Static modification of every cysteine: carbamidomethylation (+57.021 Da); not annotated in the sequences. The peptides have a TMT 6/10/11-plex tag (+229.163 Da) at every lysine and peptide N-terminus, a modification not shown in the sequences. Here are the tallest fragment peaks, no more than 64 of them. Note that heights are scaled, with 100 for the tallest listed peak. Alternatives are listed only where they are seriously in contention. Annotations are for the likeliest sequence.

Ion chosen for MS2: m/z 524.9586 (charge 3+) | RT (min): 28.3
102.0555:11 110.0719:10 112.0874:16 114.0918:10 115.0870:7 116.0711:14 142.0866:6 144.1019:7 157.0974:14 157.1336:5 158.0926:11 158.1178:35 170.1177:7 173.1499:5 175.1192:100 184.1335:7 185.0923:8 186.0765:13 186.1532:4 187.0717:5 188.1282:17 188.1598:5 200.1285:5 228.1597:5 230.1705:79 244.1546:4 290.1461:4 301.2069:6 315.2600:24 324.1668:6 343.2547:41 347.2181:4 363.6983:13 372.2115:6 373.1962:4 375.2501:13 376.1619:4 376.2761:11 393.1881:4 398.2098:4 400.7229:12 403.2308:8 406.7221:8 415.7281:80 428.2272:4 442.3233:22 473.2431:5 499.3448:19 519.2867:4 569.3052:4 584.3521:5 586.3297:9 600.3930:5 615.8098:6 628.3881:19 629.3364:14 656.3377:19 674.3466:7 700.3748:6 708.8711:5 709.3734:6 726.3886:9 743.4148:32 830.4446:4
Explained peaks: 102.0555 E immonium, 112.0874 R-NH3 immonium, 157.0974 internal VG, 158.0926 y1-NH3, 175.1192 y1, 185.0923 internal SP, 187.0717 internal GE, 230.1705 intact tag, 290.1461 y2, 315.2600 a1, 343.2547 b1, 363.6983 y6-NH3++, 372.2115 y6++, 403.2308 y3, 406.7221 y7-H2O++, 415.7281 y7++, 428.2272 internal SPSR, 442.3233 b2, 473.2431 y8++, 499.3448 b3, 519.2867 precursor-NH3+++, 569.3052 internal PSRLD, 600.3930 a4, 615.8098 y11++, 628.3881 b4, 629.3364 y5-NH3, 726.3886 y6-NH3, 743.4148 b5, 830.4446 b6
ID: IVGEDSPSRLDR 0.99
PTMs: only the fixed ones | Precursor error: +4.4 ppm | Explained intensity: 67% | Bond coverage: 9 of 11 | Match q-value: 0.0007 | Protein's organism: Mus musculus | Neutral mass: 1571.854 Da | Residues the ladder does not order: P7-R9

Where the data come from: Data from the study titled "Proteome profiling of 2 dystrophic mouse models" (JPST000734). Organism(s): Mus musculus. Recorded for this sample: strain: C57BL/6 background; material: tibialis anterior muscle; health: mixed: healthy and Duchenne muscular dystrophy models; time: 16 weeks of age; multiplexed genotypes: wild type, mdx, mdx52 (3 mice each); fraction: IEF fraction 47. Enzyme used for proteolysis: trypsin. Instrument: Q Exactive, HCD.